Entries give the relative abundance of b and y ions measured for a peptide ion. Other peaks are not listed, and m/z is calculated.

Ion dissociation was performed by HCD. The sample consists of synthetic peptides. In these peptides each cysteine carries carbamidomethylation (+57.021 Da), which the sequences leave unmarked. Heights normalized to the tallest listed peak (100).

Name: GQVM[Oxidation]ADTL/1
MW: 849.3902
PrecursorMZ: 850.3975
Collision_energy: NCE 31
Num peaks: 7
186.0873 81 b2
285.1557 100 b3
432.1911 62 b4
503.2282 32 b5
566.2490 17 y5
618.2552 16 b6
719.3029 14 b7

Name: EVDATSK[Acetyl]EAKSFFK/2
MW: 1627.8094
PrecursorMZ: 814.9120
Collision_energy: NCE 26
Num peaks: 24
147.1128 19 y1
229.1183 6 b2
294.1812 29 y2
344.1452 16 b3
415.1823 12 b4
441.2496 12 y3
516.2300 12 b5
528.2817 28 y4
607.8244 16 y10++
643.3430 53 y11++
656.3766 12 y5
700.8564 100 y12++
727.4138 24 y6
750.3907 12 y13++
856.4564 21 y7
973.4473 5 b9
1026.5619 25 y8
1113.5939 61 y9
1188.5742 5 b11
1214.6416 41 y10
1285.6787 20 y11
1335.6427 7 b12
1400.7056 30 y12
1482.7111 7 b13

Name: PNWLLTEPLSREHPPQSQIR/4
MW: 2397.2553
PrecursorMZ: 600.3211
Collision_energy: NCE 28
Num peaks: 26
175.1190 6 y1
212.1030 64 b2
364.7061 9 y6++
398.1823 27 b3
413.2325 100 y7++
511.2664 12 b4
515.6146 45 y13+++
558.6288 6 y14+++
592.3113 36 y15+++
624.3504 12 b5
630.0060 91 y16+++
667.7007 45 y17+++
667.8499 6 y11++
724.3918 15 y12++
725.3981 6 b6
728.4050 18 y6
729.7272 55 y18+++
767.7415 27 y19+++
772.9182 64 y13++
787.4097 21 b13++
825.4577 12 y7
837.4395 21 y14++
854.4407 6 b7
887.9634 48 y15++
944.5054 39 y16++
1001.0474 21 y17++

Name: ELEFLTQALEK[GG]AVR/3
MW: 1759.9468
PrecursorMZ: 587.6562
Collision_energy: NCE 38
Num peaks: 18
175.1190 22 y1
243.1339 18 b2
274.1874 11 y2
294.1848 2 y4++
345.2245 26 y3
372.1765 10 b3
415.2481 9 y6++
450.7667 3 y7++
514.7960 3 y8++
519.2449 3 b4
565.3198 10 y9++
587.3624 50 y4
716.4050 74 y5
829.4890 69 y6
900.5261 100 y7
1028.5847 34 y8
1129.6324 36 y9
1242.7164 3 y10

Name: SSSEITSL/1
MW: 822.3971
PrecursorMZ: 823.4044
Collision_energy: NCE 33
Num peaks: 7
175.0713 19 b2
219.1339 18 y2
262.1034 8 b3
320.1816 15 y3
391.1460 100 b4
504.2300 20 b5
605.2777 16 b6

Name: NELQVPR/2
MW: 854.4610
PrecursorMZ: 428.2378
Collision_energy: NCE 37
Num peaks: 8
175.1190 44 y1
244.0928 47 b2
272.1717 100 y2
357.1768 12 b3
371.2401 48 y3
499.2987 97 y4
612.3828 97 y5
741.4254 8 y6